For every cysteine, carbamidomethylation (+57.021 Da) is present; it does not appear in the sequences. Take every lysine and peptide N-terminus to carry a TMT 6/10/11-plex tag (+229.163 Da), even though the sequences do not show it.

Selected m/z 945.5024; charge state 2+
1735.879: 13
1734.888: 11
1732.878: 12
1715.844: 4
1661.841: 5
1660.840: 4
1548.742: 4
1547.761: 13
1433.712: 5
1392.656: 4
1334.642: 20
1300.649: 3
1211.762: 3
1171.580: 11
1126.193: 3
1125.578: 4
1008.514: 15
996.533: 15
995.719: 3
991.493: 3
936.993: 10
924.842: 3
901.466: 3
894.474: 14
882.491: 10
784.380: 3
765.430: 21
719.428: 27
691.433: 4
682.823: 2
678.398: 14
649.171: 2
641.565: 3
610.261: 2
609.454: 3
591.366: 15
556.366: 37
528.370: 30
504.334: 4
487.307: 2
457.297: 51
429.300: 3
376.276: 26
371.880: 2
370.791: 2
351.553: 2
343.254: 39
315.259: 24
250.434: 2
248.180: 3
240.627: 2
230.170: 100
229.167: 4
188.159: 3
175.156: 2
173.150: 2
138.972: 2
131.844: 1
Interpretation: INVYYNESSSQK
Certainty: confident, 99%
Other candidates: -
Elemental formula: C78[13C]8H134N18[15N]2O27; Calculated mass: 1888.9936 Da; Error: -1.8 ppm; Bonds covered: 11 of 11; Neutral mass: 1888.990 Da; Order not fixed by the main ion series: none
Matched peaks: 230.170 (intact tag) | 315.259 (a1) | 343.254 (b1) | 376.276 (y1) | 429.300 (a2) | 457.297 (b2) | 487.307 (y2-NH3) | 504.334 (y2) | 528.370 (a3) | 556.366 (b3) | 591.366 (y3) | 678.398 (y4) | 691.433 (a4) | 719.428 (b4) | 765.430 (y5) | 882.491 (b5) | 894.474 (y6) | 936.993 (parent-NH3(2+)) | 991.493 (y7-NH3) | 996.533 (b6) | 1008.514 (y7) | 1125.578 (b7) | 1171.580 (y8) | 1334.642 (y9) | 1433.712 (y10) | 1547.761 (y11)

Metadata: The sample comes from Homo sapiens. Protease used: trypsin. The mass spectrometer used was Q Exactive, with HCD as the fragmentation method.